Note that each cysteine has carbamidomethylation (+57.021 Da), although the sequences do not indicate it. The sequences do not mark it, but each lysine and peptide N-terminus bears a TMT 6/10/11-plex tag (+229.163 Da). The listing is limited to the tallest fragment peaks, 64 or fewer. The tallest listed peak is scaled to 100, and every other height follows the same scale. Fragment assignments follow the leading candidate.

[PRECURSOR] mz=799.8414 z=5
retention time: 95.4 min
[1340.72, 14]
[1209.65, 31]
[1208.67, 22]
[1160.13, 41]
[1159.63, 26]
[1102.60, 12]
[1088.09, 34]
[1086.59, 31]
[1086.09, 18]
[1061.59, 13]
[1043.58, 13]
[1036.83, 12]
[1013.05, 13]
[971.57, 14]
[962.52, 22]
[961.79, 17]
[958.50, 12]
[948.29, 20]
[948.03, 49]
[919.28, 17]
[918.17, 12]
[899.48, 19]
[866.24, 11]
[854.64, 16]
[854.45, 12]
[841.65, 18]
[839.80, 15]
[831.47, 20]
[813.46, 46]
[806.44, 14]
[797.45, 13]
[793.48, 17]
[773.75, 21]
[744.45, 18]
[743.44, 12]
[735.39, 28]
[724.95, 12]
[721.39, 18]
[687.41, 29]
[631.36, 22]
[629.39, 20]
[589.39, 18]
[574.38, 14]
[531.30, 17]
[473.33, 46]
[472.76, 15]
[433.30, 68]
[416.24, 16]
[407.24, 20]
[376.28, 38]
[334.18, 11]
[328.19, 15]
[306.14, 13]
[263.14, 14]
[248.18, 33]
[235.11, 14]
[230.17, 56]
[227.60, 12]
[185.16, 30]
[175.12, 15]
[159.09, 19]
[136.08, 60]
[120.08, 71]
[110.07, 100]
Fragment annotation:
- H immonium, 110.07
- F immonium, 120.08
- Y immonium, 136.08
- y1, 175.12
- tag ion, 230.17
- int AAY, 306.14
- int AYV, 334.18
- b5, 631.36
- b6, 744.45
- y15+++, 806.44
- b7-H2O, 813.46
- b7, 831.47
- b8, 962.52
- b9-H2O, 1043.58
- b9, 1061.59
- y13++, 1086.09
- y13++ isotope, 1086.59
- y14++, 1159.63
- y14++ isotope, 1160.13
Likeliest peptide: GSISGISMVLAAYVVFSYCISYKELKHER
Probability correct: 0.90
Mods: only the fixed ones
Calculated mass: 3994.1669 Da
Precursor error: +0.9 ppm
Explained intensity: 40%
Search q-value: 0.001
Protein: ATP synthase F(0) complex subunit f, mitochondrial (Atp5mf, P56135)
Location: 55-83
Neutral mass: 3994.171 Da

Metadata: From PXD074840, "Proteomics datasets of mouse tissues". Sample source (organism): Mus musculus. The sample: strain: C57BL/6N; sex: male and female mixed in TMT set. For digestion, trypsin was used. Data were collected with HCD fragmentation on Orbitrap Exploris 240.